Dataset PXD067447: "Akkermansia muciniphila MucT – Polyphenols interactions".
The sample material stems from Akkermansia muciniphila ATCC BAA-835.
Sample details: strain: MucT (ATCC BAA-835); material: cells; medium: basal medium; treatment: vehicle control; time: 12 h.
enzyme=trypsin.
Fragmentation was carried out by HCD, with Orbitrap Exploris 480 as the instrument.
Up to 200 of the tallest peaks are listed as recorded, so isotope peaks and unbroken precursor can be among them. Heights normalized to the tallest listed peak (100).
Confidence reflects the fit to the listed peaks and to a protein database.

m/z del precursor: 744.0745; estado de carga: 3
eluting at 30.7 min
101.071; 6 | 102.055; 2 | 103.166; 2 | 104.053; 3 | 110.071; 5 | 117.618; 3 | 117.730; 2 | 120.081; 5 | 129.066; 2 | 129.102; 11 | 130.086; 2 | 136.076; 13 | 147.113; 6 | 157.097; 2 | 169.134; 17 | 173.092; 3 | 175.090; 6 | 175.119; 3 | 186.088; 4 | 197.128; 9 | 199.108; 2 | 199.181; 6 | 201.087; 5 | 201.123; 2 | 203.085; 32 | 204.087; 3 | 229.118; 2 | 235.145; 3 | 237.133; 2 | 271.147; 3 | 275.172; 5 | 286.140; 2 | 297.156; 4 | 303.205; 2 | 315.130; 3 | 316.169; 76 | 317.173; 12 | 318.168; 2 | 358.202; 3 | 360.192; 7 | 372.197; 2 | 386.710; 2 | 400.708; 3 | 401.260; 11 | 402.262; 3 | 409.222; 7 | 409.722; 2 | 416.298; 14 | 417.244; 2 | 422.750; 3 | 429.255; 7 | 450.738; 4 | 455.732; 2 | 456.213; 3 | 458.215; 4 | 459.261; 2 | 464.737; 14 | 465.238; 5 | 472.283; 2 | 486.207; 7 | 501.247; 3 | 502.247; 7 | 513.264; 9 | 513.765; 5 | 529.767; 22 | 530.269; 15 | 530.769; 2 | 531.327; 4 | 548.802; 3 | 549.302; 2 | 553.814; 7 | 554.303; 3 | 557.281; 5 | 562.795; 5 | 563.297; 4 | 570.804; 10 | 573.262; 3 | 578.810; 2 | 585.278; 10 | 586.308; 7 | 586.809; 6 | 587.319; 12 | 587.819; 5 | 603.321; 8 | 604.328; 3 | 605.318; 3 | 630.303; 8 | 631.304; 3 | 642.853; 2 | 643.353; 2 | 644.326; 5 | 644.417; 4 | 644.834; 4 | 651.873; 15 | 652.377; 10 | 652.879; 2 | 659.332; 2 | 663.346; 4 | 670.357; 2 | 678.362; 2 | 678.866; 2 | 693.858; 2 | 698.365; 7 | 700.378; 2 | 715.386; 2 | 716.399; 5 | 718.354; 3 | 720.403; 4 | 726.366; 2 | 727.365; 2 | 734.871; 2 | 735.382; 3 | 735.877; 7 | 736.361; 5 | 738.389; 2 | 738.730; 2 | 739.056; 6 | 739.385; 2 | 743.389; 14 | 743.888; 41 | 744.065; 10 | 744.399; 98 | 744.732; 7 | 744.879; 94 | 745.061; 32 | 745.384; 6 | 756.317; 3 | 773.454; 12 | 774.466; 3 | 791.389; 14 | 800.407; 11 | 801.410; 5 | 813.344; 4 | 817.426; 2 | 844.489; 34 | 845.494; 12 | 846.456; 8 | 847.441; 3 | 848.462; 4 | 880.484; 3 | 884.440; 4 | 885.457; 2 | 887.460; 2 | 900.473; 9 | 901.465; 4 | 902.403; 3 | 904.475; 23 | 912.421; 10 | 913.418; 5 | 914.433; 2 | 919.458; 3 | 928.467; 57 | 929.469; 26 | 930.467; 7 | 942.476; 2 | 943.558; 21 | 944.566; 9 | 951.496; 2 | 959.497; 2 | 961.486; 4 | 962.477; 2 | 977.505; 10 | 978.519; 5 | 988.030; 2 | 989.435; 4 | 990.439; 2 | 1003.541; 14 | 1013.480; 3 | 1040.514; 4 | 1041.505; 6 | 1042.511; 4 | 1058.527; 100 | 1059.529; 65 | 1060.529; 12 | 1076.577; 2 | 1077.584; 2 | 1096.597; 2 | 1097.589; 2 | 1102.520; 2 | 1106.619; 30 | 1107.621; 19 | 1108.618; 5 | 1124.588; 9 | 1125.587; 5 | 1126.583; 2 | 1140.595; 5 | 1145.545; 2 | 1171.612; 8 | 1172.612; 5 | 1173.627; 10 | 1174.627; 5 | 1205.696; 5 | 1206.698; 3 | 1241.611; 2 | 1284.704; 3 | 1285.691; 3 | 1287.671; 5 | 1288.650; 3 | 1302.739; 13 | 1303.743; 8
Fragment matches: 147.113 is y1 | 416.298 is y3 | 531.327 is y4 | 773.454 is y6 | 844.489 is y7 | 422.750 is y7^2 | 943.558 is y8 | 472.283 is y8^2 | 1106.619 is y9 | 553.814 is y9^2 | 1205.696 is y10 | 1302.739 is y11 | 651.873 is y11^2 | 630.303 is b5 | 372.197 is b6^2 | 800.407 is b7 | 400.708 is b7^2 | 928.467 is b8 | 464.737 is b8^2 | 513.264 is b9^2 | 1124.588 is b10 | 562.795 is b10^2 | 644.326 is b11^2 | 693.858 is b12^2 | 129.102 is y1-18 | 130.086 is y1-17 | 726.366 is b6-17 | 455.732 is b8-18^2 | 900.473 is a8 | 1096.597 is a10 | 738.389 is prec-17^3 | 360.192 is PVY internal | 459.261 is PVYV internal | 101.071 is immonium Q | 102.055 is immonium E | 136.076 is immonium Y | 465.238 is b8^2 isotope | 513.765 is b9^2 isotope | 563.297 is b10^2 isotope | 631.304 is b5 isotope | 644.834 is b11^2 isotope | 652.377 is y11^2 isotope | 652.879 is y11^2 2nd isotope | 727.365 is b6-17 isotope | 738.730 is prec-17^3 isotope | 801.410 is b7 isotope | 845.494 is y7 isotope | 929.469 is b8 isotope | 930.467 is b8 2nd isotope | 944.566 is y8 isotope | 1107.621 is y9 isotope | 1108.618 is y9 2nd isotope | 1125.587 is b10 isotope | 1126.583 is b10 2nd isotope | 1206.698 is y10 isotope | 1303.743 is y11 isotope
Suggested sequence: C(pam)RELGLGQPVYVAELDLRK 60%
Precursor neutral mass: 2229.202 Da